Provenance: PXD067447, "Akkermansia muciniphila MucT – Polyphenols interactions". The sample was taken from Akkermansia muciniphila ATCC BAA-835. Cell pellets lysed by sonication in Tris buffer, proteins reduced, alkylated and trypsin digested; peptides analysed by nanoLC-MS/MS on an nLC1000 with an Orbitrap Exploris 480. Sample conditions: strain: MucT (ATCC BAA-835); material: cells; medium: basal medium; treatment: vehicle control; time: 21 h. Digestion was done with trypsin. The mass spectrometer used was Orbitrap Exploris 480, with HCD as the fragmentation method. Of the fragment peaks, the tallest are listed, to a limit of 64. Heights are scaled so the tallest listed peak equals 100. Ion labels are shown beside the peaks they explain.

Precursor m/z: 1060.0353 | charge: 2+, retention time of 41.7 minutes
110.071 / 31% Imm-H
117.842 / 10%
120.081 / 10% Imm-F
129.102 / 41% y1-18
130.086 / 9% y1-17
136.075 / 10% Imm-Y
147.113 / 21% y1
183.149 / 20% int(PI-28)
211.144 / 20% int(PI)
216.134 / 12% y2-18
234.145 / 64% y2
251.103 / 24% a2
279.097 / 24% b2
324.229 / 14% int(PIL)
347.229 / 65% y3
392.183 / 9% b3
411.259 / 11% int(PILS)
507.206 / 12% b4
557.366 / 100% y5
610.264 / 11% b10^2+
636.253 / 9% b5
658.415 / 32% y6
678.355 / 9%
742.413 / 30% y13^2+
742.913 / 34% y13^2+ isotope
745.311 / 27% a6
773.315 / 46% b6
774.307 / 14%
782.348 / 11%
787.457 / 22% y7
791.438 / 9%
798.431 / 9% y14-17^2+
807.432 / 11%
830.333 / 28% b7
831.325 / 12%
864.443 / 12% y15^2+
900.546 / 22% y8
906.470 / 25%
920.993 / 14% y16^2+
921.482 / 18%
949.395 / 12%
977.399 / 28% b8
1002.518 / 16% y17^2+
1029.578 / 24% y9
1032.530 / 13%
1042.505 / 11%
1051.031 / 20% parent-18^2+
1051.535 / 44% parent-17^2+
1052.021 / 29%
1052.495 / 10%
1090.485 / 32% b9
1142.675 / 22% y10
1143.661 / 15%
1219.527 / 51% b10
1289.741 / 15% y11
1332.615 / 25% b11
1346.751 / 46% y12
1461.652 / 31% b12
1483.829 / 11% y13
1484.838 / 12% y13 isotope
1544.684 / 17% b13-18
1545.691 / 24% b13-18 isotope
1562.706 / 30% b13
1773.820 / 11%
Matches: {"DYLDEHGFLEIETPILSK": "99%"}
Theoretical neutral mass: 2118.0521 Da
Explained intensity: 85%
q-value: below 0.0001
Protein match: Aspartate--tRNA(Asp/Asn) ligase (aspS, B2UKU7)
Order not shown by the fragments: P14-I15